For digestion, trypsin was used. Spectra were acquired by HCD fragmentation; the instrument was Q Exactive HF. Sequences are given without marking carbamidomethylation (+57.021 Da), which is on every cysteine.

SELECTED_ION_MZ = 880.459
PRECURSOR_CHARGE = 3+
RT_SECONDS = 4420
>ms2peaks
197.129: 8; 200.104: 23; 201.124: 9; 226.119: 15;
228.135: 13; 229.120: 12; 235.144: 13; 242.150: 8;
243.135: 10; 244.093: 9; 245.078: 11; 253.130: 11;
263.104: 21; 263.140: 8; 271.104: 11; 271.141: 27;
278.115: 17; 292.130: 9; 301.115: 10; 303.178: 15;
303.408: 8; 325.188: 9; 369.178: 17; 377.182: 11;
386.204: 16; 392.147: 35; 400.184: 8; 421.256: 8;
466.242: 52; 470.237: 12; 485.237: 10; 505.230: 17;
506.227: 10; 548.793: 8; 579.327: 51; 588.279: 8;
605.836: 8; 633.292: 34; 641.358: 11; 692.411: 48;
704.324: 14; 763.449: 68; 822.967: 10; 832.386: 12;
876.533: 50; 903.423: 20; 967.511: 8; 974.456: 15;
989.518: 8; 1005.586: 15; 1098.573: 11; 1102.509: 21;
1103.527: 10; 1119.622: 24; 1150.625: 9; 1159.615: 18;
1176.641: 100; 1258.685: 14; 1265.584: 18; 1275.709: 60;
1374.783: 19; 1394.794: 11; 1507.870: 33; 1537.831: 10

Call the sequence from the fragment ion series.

The 3+ precursor at m/z 880.459 corresponds to a neutral mass of 2638.355 Da.

The y ions, taken from the C-terminus, build up from water plus a proton (19.018):
y2 303.178: +284.160 = a gap that may be Q + R (this step gives no order)
y3 466.242: +163.064 = Y
y4 579.327: +113.085 = L/I
y5 692.411: +113.084 = L/I
y6 763.449: +71.038 = A
y7 876.533: +113.084 = L/I
y9 1119.622: +243.089 = a gap that may be D + Q, or E + N, or G + W (this step gives no order)
y10 1176.641: +57.019 = G
y11 1275.709: +99.068 = V
y12 1374.783: +99.074 = V
y13 1537.831: +163.048 = Y
From the last y ion to the intact peptide (MH+): 1101.53 = residues not identified by this step

b-ion ladder, read starting at the N-terminus, from a single proton (1.007):
b2 263.104: +262.097 = a gap that may be D + F, or M + M (this step gives no order)
b3 392.147: +129.043 = E
b4 505.230: +113.083 = L/I
b5 633.292: +128.062 = Q
b6 704.324: +71.032 = A
b7 832.386: +128.062 = Q
b8 903.423: +71.037 = A
b9 974.456: +71.033 = A
b11 1265.584: +291.128 = a gap that may be Q + Y (this step gives no order)

Given the precursor mass, the b ion at 974.456 and the y ion at 1537.831 break bonds that are 128.08 apart: Q

So far the sequence reads <262.097>ELQAQAAQYVVG<243.089>LALLY<284.160>, with masses in place of the unread parts. Each L may be isoleucine.

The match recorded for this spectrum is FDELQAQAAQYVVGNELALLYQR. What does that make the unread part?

262.097: FD, 262.095 by calculation
243.089: NE, 243.086 by calculation
284.160: QR, 284.160 by calculation
Its calculated mass is 2638.339 Da, and the precursor gives 2638.355.

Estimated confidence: firm
Fragment matches: internal-QA = 200.104 | internal-YV-CO = 235.144 | internal-LQ = 242.150 | internal-EL = 243.135 | internal-NE = 244.093 | internal-DE = 245.078 | b2+ = 263.104 | internal-YV = 263.140 | internal-AQA = 271.141 | internal-QY = 292.130 | internal-GNE = 301.115 | y2+ = 303.178 | b3+ = 392.147 | internal-VGNE = 400.184 | y3+ = 466.242 | b4+ = 505.230 | y4+ = 579.327 | b5+ = 633.292 | y5+ = 692.411 | b6+ = 704.324 | y6+ = 763.449 | b7+ = 832.386 | y7+ = 876.533 | b8+ = 903.423 | b9+ = 974.456 | y9+ = 1119.622 | y10-NH3+ = 1159.615 | y10+ = 1176.641 | y11-NH3+ = 1258.685 | b11+ = 1265.584 | y11+ = 1275.709 | y12+ = 1374.783 | y13+ = 1537.831